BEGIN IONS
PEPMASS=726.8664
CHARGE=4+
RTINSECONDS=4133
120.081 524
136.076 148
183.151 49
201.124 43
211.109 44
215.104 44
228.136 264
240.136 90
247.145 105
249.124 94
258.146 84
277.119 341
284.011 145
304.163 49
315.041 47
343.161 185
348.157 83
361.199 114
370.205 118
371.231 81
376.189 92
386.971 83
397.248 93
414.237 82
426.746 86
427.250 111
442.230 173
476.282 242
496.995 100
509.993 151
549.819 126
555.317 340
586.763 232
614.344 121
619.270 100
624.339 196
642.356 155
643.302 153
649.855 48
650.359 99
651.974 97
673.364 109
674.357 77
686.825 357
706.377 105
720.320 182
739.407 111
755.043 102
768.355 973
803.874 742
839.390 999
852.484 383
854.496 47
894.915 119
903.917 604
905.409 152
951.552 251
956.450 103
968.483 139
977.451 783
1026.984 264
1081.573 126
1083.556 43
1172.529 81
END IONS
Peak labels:
| m/z | ion |
|---|---|
| 120.081 | immonium F |
| 136.076 | immonium Y |
| 201.124 | int(IS) |
| 211.109 | b(2)-NH3 |
| 215.104 | int(DV) |
| 228.136 | b(2) |
| 240.136 | int(VTG-H2O) |
| 247.145 | int(VF) |
| 249.124 | int(FE-CO) |
| 258.146 | int(VTG) |
| 277.119 | int(FE) |
| 304.163 | y(2) |
| 343.161 | b(3) |
| 348.157 | int(FEA) |
| 376.189 | int(VFE) |
| 397.248 | int(VISP) |
| 414.237 | a(4) |
| 442.230 | b(4) |
| 555.317 | b(5) |
| 586.763 | y(10)²⁺ |
| 619.270 | y(5) |
| 624.339 | b(6)-H2O |
| 642.356 | b(6) |
| 643.302 | y(11)²⁺ |
| 651.974 | y(17)³⁺ |
| 686.825 | y(12)²⁺ |
| 720.320 | y(6) |
| 739.407 | b(7) |
| 755.043 | y(20)³⁺ |
| 768.355 | y(13)²⁺ |
| 803.874 | y(14)²⁺ |
| 839.390 | y(15)²⁺ |
| 852.484 | b(8) |
| 894.915 | y(16)-H2O²⁺ |
| 903.917 | y(16)²⁺ |
| 951.552 | b(9) |
| 956.450 | y(8) |
| 977.451 | y(17)²⁺ |
| 1026.984 | y(18)²⁺ |
| 1172.529 | y(10) |
ID: VQDVISPIVFEAAYSLSEHVTGEEER (confidence 99%)
Elemental formula: C128H198N32O45; Matched intensity: 80%; Backbone bonds with an ion: 19 of 25; From protein: Integrin alpha-9 (ITGA9, Q13797); Residues: 566-591; Organism: Homo sapiens; Observed mass: 2903.436 Da; Residues the ladder does not order: V1-Q2, S17-E18, H19-V20, G22-E24, E25-R26

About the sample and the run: The sample analysed here came from Homo sapiens. Enzymatic digestion was performed using trypsin. The fragments were produced by HCD.